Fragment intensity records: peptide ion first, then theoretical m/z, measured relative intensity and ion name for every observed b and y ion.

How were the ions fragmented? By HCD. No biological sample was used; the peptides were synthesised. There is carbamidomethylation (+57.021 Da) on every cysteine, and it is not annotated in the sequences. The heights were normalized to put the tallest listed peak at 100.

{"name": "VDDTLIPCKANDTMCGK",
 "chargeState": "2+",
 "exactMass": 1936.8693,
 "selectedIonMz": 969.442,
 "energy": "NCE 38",
 "mz_array": [147.113, 204.134, 215.103, 330.130, 364.165, 431.177, 495.205, 544.261, 596.253, 641.273, 711.280, 825.323, 896.360, 1024.455, 1184.486, 1281.538],
 "intensity_array": [4.0, 20.0, 18.0, 34.0, 38.0, 50.0, 15.0, 28.0, 27.0, 16.0, 15.0, 21.0, 37.0, 23.0, 6.0, 100.0],
 "annotation": ["y1", "y2", "b2", "b3", "y3", "b4", "y4", "b5", "y5", "y11++", "y6", "y7", "y8", "y9", "y10", "y11"]}

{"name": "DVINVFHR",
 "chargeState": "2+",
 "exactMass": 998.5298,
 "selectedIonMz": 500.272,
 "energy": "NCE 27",
 "mz_array": [175.119, 215.103, 312.178, 328.187, 336.682, 393.224, 442.230, 442.759, 459.246, 541.298, 558.315, 672.358, 688.366, 785.442, 825.425],
 "intensity_array": [19.0, 56.0, 13.0, 13.0, 13.0, 71.0, 14.0, 8.0, 48.0, 8.0, 32.0, 100.0, 1.0, 64.0, 3.0],
 "annotation": ["y1", "b2", "y2", "b3", "y5++", "y6++", "b4", "y7++", "y3", "b5", "y4", "y5", "b6", "y6", "b7"]}

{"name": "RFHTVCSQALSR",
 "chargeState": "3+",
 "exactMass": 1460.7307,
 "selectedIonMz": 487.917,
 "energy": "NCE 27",
 "mz_array": [175.119, 221.121, 262.151, 271.645, 287.669, 304.177, 321.180, 331.185, 375.235, 401.195, 411.200, 441.236, 444.711, 446.272, 460.735, 508.740, 511.258, 542.283, 544.259, 574.331, 579.788, 641.352, 661.363, 801.382, 821.393, 888.414, 920.462, 1021.510],
 "intensity_array": [7.0, 10.0, 12.0, 58.0, 1.0, 4.0, 31.0, 3.0, 25.0, 39.0, 21.0, 32.0, 10.0, 64.0, 3.0, 18.0, 2.0, 28.0, 14.0, 30.0, 3.0, 30.0, 61.0, 5.0, 100.0, 3.0, 10.0, 2.0],
 "annotation": ["y1", "b3++", "y2", "b4++", "y5++", "b2", "b5++", "y6++", "y3", "b6++", "y7++", "b3", "b7++", "y4", "y8++", "b8++", "y9++", "b4", "b9++", "y5", "y10++", "b5", "y6", "b6", "y7", "b7", "y8", "y9"]}

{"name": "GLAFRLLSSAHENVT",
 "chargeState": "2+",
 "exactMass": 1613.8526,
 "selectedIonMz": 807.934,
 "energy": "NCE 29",
 "mz_array": [110.071, 171.113, 242.150, 462.219, 545.319, 577.327, 599.278, 641.849, 658.404, 670.315, 698.870, 722.881, 748.404, 771.488, 844.380, 858.520, 945.552, 1016.589, 1153.648, 1282.690],
 "intensity_array": [16.0, 2.0, 2.0, 1.0, 3.0, 27.0, 6.0, 52.0, 2.0, 1.0, 100.0, 1.0, 53.0, 8.0, 2.0, 4.0, 6.0, 26.0, 9.0, 3.0],
 "annotation": ["immonium H", "b2", "b3", "y4", "b5", "b11++", "y5", "b12++", "b6", "y6", "b13++", "y13++", "b14++", "b7", "y8", "b8", "b9", "b10", "b11", "b12"]}

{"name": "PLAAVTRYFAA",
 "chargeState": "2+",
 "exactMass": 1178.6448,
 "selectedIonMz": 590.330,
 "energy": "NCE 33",
 "mz_array": [161.092, 211.144, 282.181, 353.218, 355.221, 436.753, 452.287, 510.287, 545.806, 627.325, 709.436, 728.373, 827.441, 872.499, 898.478, 969.515, 1019.567, 1082.599],
 "intensity_array": [4.0, 52.0, 30.0, 16.0, 4.0, 5.0, 2.0, 3.0, 2.0, 4.0, 3.0, 21.0, 22.0, 3.0, 36.0, 100.0, 3.0, 26.0],
 "annotation": ["y2", "b2", "b3", "b4", "b7++", "b8++", "b5", "b9++", "b10++", "y5", "b7", "y6", "y7", "b8", "y8", "y9", "b9", "y10"]}

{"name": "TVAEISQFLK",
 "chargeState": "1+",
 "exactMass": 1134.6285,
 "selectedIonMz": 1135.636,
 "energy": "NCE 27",
 "mz_array": [401.203, 407.265, 514.287, 535.324, 601.319, 622.356, 729.378, 735.440, 864.483, 876.446, 935.520, 989.530],
 "intensity_array": [32.0, 22.0, 27.0, 28.0, 10.0, 100.0, 28.0, 56.0, 26.0, 88.0, 32.0, 40.0],
 "annotation": ["b4", "y3", "b5", "y4", "b6", "y5", "b7", "y6", "y7", "b8", "y8", "b9"]}

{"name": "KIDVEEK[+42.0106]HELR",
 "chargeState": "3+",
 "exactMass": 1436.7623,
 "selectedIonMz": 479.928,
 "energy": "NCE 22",
 "mz_array": [175.119, 242.186, 277.656, 288.203, 357.213, 362.709, 417.246, 427.230, 442.740, 456.282, 491.751, 511.269, 541.285, 554.305, 575.791, 585.324, 598.799, 632.333, 655.341, 714.367, 724.410, 853.453, 884.472, 982.495],
 "intensity_array": [3.0, 4.0, 9.0, 10.0, 4.0, 24.0, 10.0, 6.0, 1.0, 2.0, 7.0, 9.0, 20.0, 17.0, 12.0, 3.0, 100.0, 3.0, 96.0, 8.0, 3.0, 3.0, 2.0, 3.0],
 "annotation": ["y1", "b2", "y4++", "y2", "b3", "y5++", "y3", "y6++", "b7++", "b4", "y7++", "b8++", "y8++", "y4", "b9++", "b5", "y9++", "b10++", "y10++", "b6", "y5", "y6", "b7", "y7"]}

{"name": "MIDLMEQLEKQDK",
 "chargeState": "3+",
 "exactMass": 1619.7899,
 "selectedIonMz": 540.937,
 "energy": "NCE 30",
 "mz_array": [147.113, 245.132, 262.140, 360.159, 390.198, 444.743, 473.243, 509.264, 518.293, 574.784, 631.326, 647.336, 680.336, 688.840, 745.382, 760.420, 888.479, 1017.521, 1148.562],
 "intensity_array": [6.0, 13.0, 6.0, 10.0, 3.0, 2.0, 1.0, 6.0, 8.0, 22.0, 20.0, 9.0, 6.0, 100.0, 35.0, 10.0, 8.0, 13.0, 7.0],
 "annotation": ["y1", "b2", "y2", "b3", "y3", "y7++", "b4", "y8++", "y4", "y9++", "y10++", "y5", "b11++", "y11++", "y12++", "y6", "y7", "y8", "y9"]}

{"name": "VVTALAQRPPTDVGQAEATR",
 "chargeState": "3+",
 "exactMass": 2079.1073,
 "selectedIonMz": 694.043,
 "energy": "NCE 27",
 "mz_array": [199.144, 300.192, 347.204, 371.229, 476.246, 484.313, 547.283, 555.350, 621.310, 675.342, 683.409, 699.360, 732.363, 763.390, 798.908, 831.432, 839.510, 855.450, 890.969, 941.492, 946.459, 991.027, 1241.612],
 "intensity_array": [24.7, 10.1, 1.1, 7.9, 2.2, 6.7, 4.5, 3.4, 13.5, 3.4, 1.1, 13.5, 7.9, 33.7, 89.9, 7.9, 6.7, 51.7, 33.7, 100.0, 2.2, 4.5, 3.4],
 "annotation": ["b2", "b3", "y3", "b4", "y4", "b5", "y5", "b6", "y12++", "y6", "b7", "y13++", "y7", "y14++", "y15++", "y8", "b8", "y16++", "y17++", "y18++", "y9", "y19++", "y12"]}

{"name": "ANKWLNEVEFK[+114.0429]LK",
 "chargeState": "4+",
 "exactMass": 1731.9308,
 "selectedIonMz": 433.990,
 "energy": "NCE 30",
 "mz_array": [147.113, 186.087, 251.671, 260.197, 293.176, 314.182, 325.205, 364.198, 374.205, 428.719, 500.262, 502.335, 613.346, 649.403, 727.389, 778.446, 856.431, 877.514, 1006.557],
 "intensity_array": [44.0, 16.0, 3.0, 72.0, 36.0, 13.0, 7.0, 3.0, 2.0, 11.0, 27.0, 64.0, 13.0, 90.0, 10.0, 100.0, 20.0, 26.0, 6.0],
 "annotation": ["y1", "b2", "y3++", "y2", "y6+++", "b3", "y4++", "b6++", "y8+++", "b7++", "b4", "y3", "b5", "y4", "b6", "y5", "b7", "y6", "y7"]}

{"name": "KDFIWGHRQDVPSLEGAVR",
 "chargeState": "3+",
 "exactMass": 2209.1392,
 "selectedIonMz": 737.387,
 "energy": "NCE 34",
 "mz_array": [175.119, 244.129, 274.187, 345.224, 391.198, 402.246, 414.732, 504.282, 531.289, 642.318, 644.373, 663.860, 690.361, 691.852, 731.405, 747.382, 760.900, 828.457, 853.940, 904.958, 910.482, 927.526, 933.468, 984.016, 1041.529, 1042.553, 1170.611, 1283.628],
 "intensity_array": [69.0, 22.0, 3.0, 4.0, 19.0, 30.0, 9.0, 8.0, 11.0, 25.0, 11.0, 13.0, 4.0, 8.0, 28.0, 3.0, 51.0, 77.0, 100.0, 3.0, 34.0, 43.0, 6.0, 43.0, 52.0, 22.0, 6.0, 4.0],
 "annotation": ["y1", "b2", "y2", "y3", "b3", "y4", "y8++", "b4", "y5", "b10++", "y6", "y12++", "b5", "b11++", "y7", "b6", "y14++", "y8", "y15++", "b15++", "y16++", "y9", "b16++", "y17++", "y18++", "y10", "y11", "b10"]}

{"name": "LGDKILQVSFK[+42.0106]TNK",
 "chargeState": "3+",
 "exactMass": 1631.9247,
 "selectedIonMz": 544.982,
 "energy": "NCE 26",
 "mz_array": [147.113, 171.113, 261.156, 286.140, 320.705, 340.192, 362.203, 383.708, 384.734, 414.235, 433.243, 434.269, 477.785, 497.272, 527.319, 532.309, 610.356, 640.403, 674.403, 679.377, 731.917, 760.428, 766.409, 768.461, 865.478, 867.530, 954.562, 993.536, 1101.630, 1106.620, 1219.704],
 "intensity_array": [2.0, 6.0, 5.0, 1.0, 3.0, 9.0, 12.0, 15.0, 32.0, 8.0, 6.0, 6.0, 8.0, 3.0, 12.0, 26.0, 2.0, 16.0, 3.0, 47.0, 13.0, 61.0, 100.0, 58.0, 41.0, 15.0, 4.0, 6.0, 1.0, 5.0, 1.0],
 "annotation": ["y1", "b2", "y2", "b3", "b6++", "y5++", "y3", "y6++", "b7++", "b4", "y7++", "b8++", "b9++", "y8++", "b5", "y4", "y10++", "b6", "y11++", "y5", "y12++", "y13++", "y6", "b7", "y7", "b8", "b9", "y8", "b10", "y9", "y10"]}

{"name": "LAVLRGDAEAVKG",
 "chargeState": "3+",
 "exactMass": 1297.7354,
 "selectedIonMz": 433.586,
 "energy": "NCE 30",
 "mz_array": [185.128, 204.134, 303.203, 374.240, 451.738, 503.282, 508.280, 557.814, 574.320, 593.333, 612.359, 725.430, 796.468, 925.510, 996.547],
 "intensity_array": [49.2, 100.0, 13.1, 13.1, 3.3, 3.3, 26.2, 83.6, 4.9, 90.2, 11.5, 3.3, 3.3, 4.9, 4.9],
 "annotation": ["b2", "y2", "y3", "y4", "y9++", "y5", "y10++", "y11++", "y6", "y12++", "b12++", "b7", "b8", "b9", "b10"]}